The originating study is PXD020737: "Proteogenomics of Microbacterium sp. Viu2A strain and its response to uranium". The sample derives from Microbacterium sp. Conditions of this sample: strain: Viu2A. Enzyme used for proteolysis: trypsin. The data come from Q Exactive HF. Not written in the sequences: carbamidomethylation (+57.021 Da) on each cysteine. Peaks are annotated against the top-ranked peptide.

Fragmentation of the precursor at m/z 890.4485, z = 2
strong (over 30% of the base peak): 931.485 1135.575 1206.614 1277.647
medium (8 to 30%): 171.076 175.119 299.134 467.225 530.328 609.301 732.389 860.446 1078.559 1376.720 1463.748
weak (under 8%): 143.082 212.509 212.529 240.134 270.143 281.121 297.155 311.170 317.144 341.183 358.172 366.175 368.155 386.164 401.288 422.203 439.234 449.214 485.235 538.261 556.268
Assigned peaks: 175.12 = y1 | 401.29 = y3 | 530.33 = y4 | 732.39 = y6 | 860.45 = y7 | 931.49 = y8 | 1078.56 = y9 | 1135.58 = y10 | 1206.61 = y11 | 1277.65 = y12 | 1376.72 = y13 | 1463.75 = y14 | 317.14 = b4 | 299.13 = b4-H2O | 386.16 = b5-H2O | 485.24 = b6-H2O | 556.27 = b7-H2O | 143.08 = int. AA
Peptide call: AGSTSVAAGFAQSDELIR
Match confidence: 99%
Chemical formula: C75H122N22O28
Calculated mass: 1778.8799 Da
Precursor error: +1.4 ppm
Explained intensity: 85%
Source protein: DNA starvation/stationary phase protection protein (NMQ05_09340, A0ACD4B1F5)
Residues the ladder does not order: A1-T4, S13-D14